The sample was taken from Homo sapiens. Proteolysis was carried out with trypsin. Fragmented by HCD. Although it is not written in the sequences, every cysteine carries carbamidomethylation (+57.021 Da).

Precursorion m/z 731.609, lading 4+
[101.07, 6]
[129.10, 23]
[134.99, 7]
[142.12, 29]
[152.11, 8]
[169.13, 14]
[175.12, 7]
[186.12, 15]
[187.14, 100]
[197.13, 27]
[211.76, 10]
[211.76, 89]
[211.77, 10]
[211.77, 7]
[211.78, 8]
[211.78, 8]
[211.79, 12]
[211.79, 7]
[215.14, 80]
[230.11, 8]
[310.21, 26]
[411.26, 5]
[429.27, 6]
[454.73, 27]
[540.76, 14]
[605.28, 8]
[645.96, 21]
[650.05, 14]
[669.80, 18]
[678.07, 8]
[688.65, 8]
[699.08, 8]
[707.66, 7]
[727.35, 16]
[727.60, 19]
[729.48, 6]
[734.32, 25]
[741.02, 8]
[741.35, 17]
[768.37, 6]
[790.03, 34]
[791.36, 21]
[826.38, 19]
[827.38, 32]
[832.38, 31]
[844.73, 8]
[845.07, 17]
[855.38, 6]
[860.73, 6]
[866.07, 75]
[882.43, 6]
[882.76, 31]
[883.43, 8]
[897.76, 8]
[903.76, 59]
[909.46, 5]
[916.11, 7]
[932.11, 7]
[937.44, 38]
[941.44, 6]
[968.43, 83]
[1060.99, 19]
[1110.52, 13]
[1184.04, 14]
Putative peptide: LTLTQM(ox)VGKPEELEEEGDVEEGYRR (near certain, 99%)
PTMs: oxidation on M6
Elemental formula: C123H199N33O47S
Monoisotopic mass: 2922.3917 Da
Explained intensity: 61%
Cleavages seen: 16 of 24
Source protein: DNA repair endonuclease XPF (ERCC4, Q92889)
Protein's organism: Homo sapiens
Precursor neutral mass: 2922.407 Da
Residues whose order the peaks leave open: P10-E11, E12-L13, G17-D18, V19-R24
Peak assignments:
[101.07, 6] = immonium Q
[129.10, 23] = none
[134.99, 7] = none
[142.12, 29] = none
[152.11, 8] = none
[169.13, 14] = none
[175.12, 7] = y1
[186.12, 15] = int. GK
[187.14, 100] = a2
[197.13, 27] = b2-H2O
[211.76, 10] = none
[211.76, 89] = none
[211.77, 10] = none
[211.77, 7] = none
[211.78, 8] = none
[211.78, 8] = none
[211.79, 12] = none
[211.79, 7] = none
[215.14, 80] = b2
[230.11, 8] = int. TQ
[310.21, 26] = b3-H2O
[411.26, 5] = b4-H2O
[429.27, 6] = b4
[454.73, 27] = y7++
[540.76, 14] = y9++
[605.28, 8] = y10++
[645.96, 21] = y16+++
[650.05, 14] = none
[669.80, 18] = y11++
[678.07, 8] = y23++++
[688.65, 8] = y17+++
[699.08, 8] = none
[707.66, 7] = y18+++
[727.35, 16] = p-NH3++++
[727.60, 19] = p-NH3++++ 13C
[729.48, 6] = none
[734.32, 25] = y12++
[741.02, 8] = none
[741.35, 17] = none
[768.37, 6] = none
[790.03, 34] = none
[791.36, 21] = none
[826.38, 19] = none
[827.38, 32] = none
[832.38, 31] = y21+++
[844.73, 8] = none
[845.07, 17] = none
[855.38, 6] = y14++
[860.73, 6] = none
[866.07, 75] = y22+++
[882.43, 6] = none
[882.76, 31] = none
[883.43, 8] = none
[897.76, 8] = none
[903.76, 59] = y23+++
[909.46, 5] = none
[916.11, 7] = none
[932.11, 7] = none
[937.44, 38] = y24+++
[941.44, 6] = none
[968.43, 83] = y16++
[1060.99, 19] = y18++
[1110.52, 13] = y19++
[1184.04, 14] = y20++